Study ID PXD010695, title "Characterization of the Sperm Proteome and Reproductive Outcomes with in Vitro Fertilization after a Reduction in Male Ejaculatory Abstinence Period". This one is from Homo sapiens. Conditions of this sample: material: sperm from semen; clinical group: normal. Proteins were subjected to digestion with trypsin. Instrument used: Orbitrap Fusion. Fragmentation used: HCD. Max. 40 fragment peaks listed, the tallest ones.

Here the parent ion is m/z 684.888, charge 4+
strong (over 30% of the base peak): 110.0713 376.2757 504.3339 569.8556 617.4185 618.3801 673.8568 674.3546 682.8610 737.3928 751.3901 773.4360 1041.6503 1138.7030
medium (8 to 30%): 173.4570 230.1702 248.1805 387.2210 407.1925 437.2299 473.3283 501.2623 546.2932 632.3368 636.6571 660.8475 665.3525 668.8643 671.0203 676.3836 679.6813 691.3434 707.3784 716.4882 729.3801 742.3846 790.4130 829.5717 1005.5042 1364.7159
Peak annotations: y1 = 376.28; y2 = 504.33; y3 = 617.42; y4 = 716.49; y5 = 829.57; y7 = 1041.65; y8 = 1138.70; y8++ = 569.86; y9++ = 618.38; b5++ = 546.29; b7++ = 632.34; b8 = 1364.72; b8++ = 682.86; b9++ = 751.39; b9+++ = 501.26; b13+++ = 636.66; b14+++ = 674.35; b15+++ = 707.38; b8-H2O++ = 673.86; b9-H2O++ = 742.38; internal PPPD = 407.19; immonium H = 110.07; cleaved tag = 230.17
Top candidate: [+229.1629]-EMK[+229.1629]EDATTHPPPDLVLQK[+229.1629]
Confidence: 0.99
Next best: none close
Mods: a TMT 6/10/11-plex tag on the N-terminus, a TMT 6/10/11-plex tag on K3 and a TMT 6/10/11-plex tag on K18; Molecular formula: C113[13C]12H205N26[15N]3O36S; Protein's organism: Homo sapiens